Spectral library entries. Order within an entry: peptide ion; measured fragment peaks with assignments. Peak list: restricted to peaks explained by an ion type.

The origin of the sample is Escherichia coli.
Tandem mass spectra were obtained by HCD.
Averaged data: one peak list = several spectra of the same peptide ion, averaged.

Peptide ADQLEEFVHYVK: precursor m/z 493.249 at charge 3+
1. 120.08,100 "F immonium"
2. 147.11,75 "y1"
3. 129.10,73 "y1-18"
4. 110.07,69 "H immonium"
5. 187.07,66 "b2"
6. 159.08,64 "a2"
7. 546.30,58 "y4"
8. 136.08,55 "Y immonium"
9. 244.09,47 "int. DQ"
10. 130.09,47 "y1-17"
11. 215.14,37 "int. LE-28"
12. 409.24,36 "y3"
13. 921.48,36 "y7"
14. 102.06,34 "E immonium"
15. 516.76,33 "y8-18(2+)"
16. 792.44,32 "y6"
17. 1050.53,30 "y8"
18. 243.13,28 "int. LE"
19. 645.37,27 "y5"
20. 301.13,25 "int. HY"
21. 315.13,24 "b3"
22. 246.18,23 "y2"
23. 637.83,22 "y10-17(2+)"
24. 259.09,19 "int. EE"
25. 214.15,19 "int. QL-28"
26. 452.24,18 "y7-18(2+)"
27. 225.12,15 "int. LE-18"
28. 637.33,14 "y10-18(2+)"
29. 241.08,14 "int. EE-18"
30. 263.14,13 "int. YV"
31. 525.77,12 "y8(2+)"
32. 582.31,12 "y9(2+)"
33. 396.72,12 "y6(2+)"
34. 231.10,11 "int. EE-28"
35. 384.20,10 "int. FVH"
36. 249.12,10 "int. EF-28"
37. 277.12,9 "int. EF"
38. 273.66,9 "y4(2+)"
39. 242.15,8 "int. QL"
40. 1032.51,8 "y8-18"
41. 273.13,8 "int. HY-28"
42. 297.12,7 "b3-18"
43. 237.13,7 "int. VH"
44. 235.14,7 "int. YV-28"
Assignment confidence: high, 99%